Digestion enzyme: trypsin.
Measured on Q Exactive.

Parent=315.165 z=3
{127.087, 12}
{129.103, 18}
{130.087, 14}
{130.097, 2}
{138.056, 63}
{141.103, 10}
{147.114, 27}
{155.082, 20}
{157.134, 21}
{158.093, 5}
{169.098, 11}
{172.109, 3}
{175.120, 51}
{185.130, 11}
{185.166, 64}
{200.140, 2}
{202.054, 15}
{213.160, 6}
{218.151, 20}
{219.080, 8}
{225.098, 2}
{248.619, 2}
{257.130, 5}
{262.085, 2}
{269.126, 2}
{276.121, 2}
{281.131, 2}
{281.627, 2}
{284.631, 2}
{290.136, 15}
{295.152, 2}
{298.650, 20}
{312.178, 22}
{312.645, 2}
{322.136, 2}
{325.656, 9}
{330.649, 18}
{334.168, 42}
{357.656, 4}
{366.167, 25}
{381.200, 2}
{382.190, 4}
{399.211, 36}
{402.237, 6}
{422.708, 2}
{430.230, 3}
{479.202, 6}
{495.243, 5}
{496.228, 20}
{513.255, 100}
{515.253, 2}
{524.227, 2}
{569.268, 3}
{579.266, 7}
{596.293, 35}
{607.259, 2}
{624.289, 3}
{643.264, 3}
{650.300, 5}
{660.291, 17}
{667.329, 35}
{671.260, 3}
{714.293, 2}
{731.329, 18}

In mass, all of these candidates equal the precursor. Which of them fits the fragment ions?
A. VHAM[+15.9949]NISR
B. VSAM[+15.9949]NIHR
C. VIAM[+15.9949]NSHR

VIAM[+15.9949]NSHR, option C.

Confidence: 0.99
Peak assignments:
157.13	int. IA-CO
158.09	y_1-NH3
175.12	y_1
185.13	int. IA
185.17	a_2
213.16	b_2
219.08	int. AM[+15.9949]
225.10	int. SH
248.62	y_4-NH3^2
257.13	y_4^2
262.09	int. M[+15.9949]N
295.15	y_2-NH3
298.65	y_5-CH4SO^2
312.18	y_2
322.14	y_5-NH3^2
330.65	y_5^2
334.17	y_6-CH4SO^2
357.66	y_6-NH3^2
366.17	y_6^2
381.20	y_3-H2O
399.21	y_3
422.71	y_7^2
495.24	y_4-H2O
496.23	y_4-NH3
513.26	y_4
596.29	y_5-CH4SO
643.26	y_5-NH3
660.29	y_5
667.33	y_6-CH4SO
714.29	y_6-NH3
731.33	y_6